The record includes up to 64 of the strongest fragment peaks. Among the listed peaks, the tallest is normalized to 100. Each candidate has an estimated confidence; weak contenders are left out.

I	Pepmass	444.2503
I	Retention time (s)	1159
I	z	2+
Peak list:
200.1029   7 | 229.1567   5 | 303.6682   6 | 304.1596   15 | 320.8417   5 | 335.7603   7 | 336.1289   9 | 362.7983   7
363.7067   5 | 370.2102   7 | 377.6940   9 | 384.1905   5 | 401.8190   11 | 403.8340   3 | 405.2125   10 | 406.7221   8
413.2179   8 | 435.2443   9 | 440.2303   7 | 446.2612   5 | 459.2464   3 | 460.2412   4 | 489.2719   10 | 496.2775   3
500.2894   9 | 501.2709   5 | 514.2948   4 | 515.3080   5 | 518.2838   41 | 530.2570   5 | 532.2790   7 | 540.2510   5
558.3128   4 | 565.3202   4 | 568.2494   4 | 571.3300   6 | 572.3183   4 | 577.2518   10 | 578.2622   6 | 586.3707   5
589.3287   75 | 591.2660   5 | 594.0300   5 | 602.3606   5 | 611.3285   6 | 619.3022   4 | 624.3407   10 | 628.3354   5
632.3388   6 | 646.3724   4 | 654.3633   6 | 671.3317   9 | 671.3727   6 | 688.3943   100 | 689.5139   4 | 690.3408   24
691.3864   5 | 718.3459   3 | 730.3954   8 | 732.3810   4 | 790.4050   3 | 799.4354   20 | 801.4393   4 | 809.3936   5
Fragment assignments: 200.10: b2 | 304.16: y2 | 370.21: b4 | 405.21: y3 | 435.24: parent-H2O++ | 500.29: y4-H2O | 501.27: y4-NH3 | 518.28: y4 | 571.33: y5-H2O | 589.33: y5 | 671.37: y6-NH3 | 688.39: y6 | 799.44: y7-NH3
Sequences that fit: {"AQVALTER": "99%"}
Modified residues: none | Precursor error: -1.3 ppm | Matched intensity: 50% | Cleavages seen: 5 of 7 | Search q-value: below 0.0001 | Source protein: Methyltransferase (CCNA_01748, A0A0H3C8W5) | Protein positions: 56-63 | Species: Caulobacter vibrioides | Observed mass: 886.486 Da | Peptide ends: one end was not made by the enzyme

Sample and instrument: The material is from Caulobacter vibrioides NA1000. Digestion: trypsin. Instrument for these spectra: timsTOF Pro.